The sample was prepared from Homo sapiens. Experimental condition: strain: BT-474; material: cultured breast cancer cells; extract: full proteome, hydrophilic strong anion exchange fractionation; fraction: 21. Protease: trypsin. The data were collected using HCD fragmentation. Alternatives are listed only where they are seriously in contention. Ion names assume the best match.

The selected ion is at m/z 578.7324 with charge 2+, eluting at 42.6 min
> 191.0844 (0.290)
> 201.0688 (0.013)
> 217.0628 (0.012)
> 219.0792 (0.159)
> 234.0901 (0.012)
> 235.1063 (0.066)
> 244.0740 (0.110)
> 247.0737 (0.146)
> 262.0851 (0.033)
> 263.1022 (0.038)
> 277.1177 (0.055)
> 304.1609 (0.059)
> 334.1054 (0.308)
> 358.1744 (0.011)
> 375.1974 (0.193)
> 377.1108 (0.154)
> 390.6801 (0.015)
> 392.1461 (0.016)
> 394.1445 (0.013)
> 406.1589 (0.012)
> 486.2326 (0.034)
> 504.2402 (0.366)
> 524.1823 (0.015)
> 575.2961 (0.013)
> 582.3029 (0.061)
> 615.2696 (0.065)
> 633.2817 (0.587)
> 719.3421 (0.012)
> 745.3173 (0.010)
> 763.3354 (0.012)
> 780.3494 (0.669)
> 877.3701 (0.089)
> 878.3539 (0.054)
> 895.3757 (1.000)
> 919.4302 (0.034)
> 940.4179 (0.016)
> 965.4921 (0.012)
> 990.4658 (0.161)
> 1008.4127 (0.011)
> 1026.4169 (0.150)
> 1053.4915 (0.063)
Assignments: y2 = 304.1609 | y3 = 375.1974 | y4 = 504.2402 | y5 = 633.2817 | y6 = 780.3494 | y6^2 = 390.6801 | y7 = 895.3757 | y8 = 1026.4169 | b2 = 262.0851 | b3 = 377.1108 | b4 = 524.1823 | y3-NH3 = 358.1744 | y4-H2O = 486.2326 | y5-H2O = 615.2696 | y7-H2O = 877.3701 | y7-NH3 = 878.3539 | y8-H2O = 1008.4127 | b2-H2O = 244.0740 | a2 = 234.0901 | internal MD-CO = 219.0792 | internal DF-CO = 235.1063 | internal MD = 247.0737 | internal DF = 263.1022 | internal FE = 277.1177 | internal DFE = 392.1461 | internal MDF = 394.1445 | internal FEE = 406.1589
Putative peptide: [+43.0058]-SMDFEEAER 99%
Molecular formula: C46H69N13O20S; Theoretical neutral mass: 1155.4503 Da; Error: -0.0 ppm; Share of listed intensity explained: 80%; Protein's organism: Homo sapiens; Neutral mass: 1155.450 Da; Stretches of unproven order: E8-R9